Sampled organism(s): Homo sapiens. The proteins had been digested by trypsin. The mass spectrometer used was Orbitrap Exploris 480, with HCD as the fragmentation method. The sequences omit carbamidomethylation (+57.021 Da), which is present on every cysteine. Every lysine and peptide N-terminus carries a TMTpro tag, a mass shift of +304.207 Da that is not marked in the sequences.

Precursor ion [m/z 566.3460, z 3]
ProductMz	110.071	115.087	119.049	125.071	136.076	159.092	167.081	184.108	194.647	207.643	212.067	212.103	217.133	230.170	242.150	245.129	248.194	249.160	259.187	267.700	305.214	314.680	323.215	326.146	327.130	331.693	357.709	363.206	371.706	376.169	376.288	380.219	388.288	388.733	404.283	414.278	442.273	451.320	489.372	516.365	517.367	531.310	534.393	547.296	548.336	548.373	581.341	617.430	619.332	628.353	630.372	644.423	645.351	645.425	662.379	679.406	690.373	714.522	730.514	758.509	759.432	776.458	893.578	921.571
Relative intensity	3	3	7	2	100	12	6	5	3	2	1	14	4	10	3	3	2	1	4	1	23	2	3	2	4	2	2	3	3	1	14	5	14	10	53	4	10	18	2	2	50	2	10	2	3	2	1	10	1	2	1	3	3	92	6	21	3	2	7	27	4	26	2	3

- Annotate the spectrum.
  136.076 = immonium Y | 184.108 = PN-CO internal | 212.103 = PN internal | 242.150 = LQ internal | 305.214 = cleaved tag | 326.146 = PNN internal | 331.693 = y3-NH3++ | 376.288 = a1 | 380.219 = y4-NH3++ | 388.733 = y4++ | 404.283 = b1 | 451.320 = y1 | 489.372 = a2 | 517.367 = b2 | 548.336 = y2-NH3 | 617.430 = a3 | 645.425 = b3 | 662.379 = y3-NH3 | 679.406 = y3 | 730.514 = a4 | 758.509 = b4 | 759.432 = y4-NH3 | 776.458 = y4 | 893.578 = a5 | 921.571 = b5

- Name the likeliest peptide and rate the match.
  * VLQLYPNNK | very strong

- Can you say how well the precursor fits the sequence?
  The deviation from the calculated m/z of 566.3462 is -0.4 ppm.